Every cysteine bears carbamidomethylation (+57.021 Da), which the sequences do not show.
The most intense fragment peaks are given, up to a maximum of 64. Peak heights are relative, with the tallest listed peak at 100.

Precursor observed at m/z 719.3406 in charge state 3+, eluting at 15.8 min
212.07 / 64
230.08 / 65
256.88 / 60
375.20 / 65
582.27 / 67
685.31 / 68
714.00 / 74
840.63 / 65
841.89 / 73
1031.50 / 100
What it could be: {"KNDTQFNNYAQDKDVNNK": "60%"}
Precursor neutral mass: 2155.000 Da
Fragment ions:
mz,ion
375.20,y3
841.89,b14 2+
1031.50,y9

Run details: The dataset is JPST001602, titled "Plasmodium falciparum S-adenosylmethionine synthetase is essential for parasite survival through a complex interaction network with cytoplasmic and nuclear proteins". Experimental condition: organism: Plasmodium falciparum; strain: NF54; extract: streptavidin pull-down of biotinylated proteins; method: nanoLC-MS/MS Orbitrap Exploris 480 DDA positive mode. Proteins were proteolysed with trypsin. Ions fragmented via HCD.